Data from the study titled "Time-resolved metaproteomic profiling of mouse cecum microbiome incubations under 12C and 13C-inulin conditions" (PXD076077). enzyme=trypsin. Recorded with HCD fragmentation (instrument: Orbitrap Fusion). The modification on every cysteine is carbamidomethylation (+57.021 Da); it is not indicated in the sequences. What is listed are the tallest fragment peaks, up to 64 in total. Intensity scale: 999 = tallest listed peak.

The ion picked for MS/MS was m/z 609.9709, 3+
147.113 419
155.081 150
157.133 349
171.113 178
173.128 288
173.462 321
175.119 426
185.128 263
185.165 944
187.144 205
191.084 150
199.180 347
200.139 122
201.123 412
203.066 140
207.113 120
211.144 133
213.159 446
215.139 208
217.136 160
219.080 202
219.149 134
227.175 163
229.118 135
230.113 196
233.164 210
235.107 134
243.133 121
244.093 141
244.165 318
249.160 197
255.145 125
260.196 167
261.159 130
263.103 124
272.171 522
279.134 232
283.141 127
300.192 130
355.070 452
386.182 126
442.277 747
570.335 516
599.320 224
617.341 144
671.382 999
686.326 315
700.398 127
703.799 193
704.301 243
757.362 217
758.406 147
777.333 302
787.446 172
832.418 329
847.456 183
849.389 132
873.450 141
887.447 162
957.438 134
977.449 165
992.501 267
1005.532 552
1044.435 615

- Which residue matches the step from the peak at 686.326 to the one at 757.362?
  Measured gap 71.036 versus residue mass 71.037: a match to alanine (A).

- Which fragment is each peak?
  * 175.119 = y1 +R
* 272.171 = y2 +P
* 442.277 = y4 +GL
* 570.335 = y5 +Q
* 671.382 = y6 +T
* 386.182 = b3 +TFH
* 686.326 = b7
* 757.362 = b8 +A
* 1044.435 = b11 +GDD
* 255.145 = y2-17
* 244.093 = int. AGD

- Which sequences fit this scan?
  TFHSGGVAGDDITQGLPR
Reliability: confident, 99%

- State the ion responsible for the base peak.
  At m/z 671.382 the ion is y6, which denotes the last 6 residues (TQGLPR), charge 1+.

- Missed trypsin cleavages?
  No.

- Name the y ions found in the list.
  y1, y2, y4, y5 and y6.